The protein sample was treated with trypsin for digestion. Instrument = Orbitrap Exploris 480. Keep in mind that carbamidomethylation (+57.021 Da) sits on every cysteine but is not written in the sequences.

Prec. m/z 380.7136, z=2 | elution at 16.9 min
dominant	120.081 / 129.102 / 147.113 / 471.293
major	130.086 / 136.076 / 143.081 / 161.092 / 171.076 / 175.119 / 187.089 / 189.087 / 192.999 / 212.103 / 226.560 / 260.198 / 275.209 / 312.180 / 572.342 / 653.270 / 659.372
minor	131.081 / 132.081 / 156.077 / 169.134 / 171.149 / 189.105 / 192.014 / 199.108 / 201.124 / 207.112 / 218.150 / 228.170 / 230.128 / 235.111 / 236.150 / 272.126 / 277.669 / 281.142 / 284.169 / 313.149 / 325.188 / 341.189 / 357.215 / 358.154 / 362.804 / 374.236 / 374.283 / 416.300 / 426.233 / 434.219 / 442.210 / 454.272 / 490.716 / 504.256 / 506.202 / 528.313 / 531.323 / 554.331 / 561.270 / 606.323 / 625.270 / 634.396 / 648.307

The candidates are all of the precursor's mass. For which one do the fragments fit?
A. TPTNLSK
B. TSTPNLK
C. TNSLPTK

TSTPNLK (B).

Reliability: 99%
Peaks accounted for: 129.102 -> y1-18 | 130.086 -> y1-17 | 147.113 -> y1 | 161.092 -> a2 | 171.076 -> b2-18 | 189.087 -> b2 | 236.150 -> y4^2 | 260.198 -> y2 | 272.126 -> b3-18 | 277.669 -> y5-18^2 | 313.149 -> int TPN | 325.188 -> int PNL | 357.215 -> y3-17 | 374.236 -> y3 | 426.233 -> int TPNL | 471.293 -> y4 | 554.331 -> y5-18 | 572.342 -> y5 | 659.372 -> y6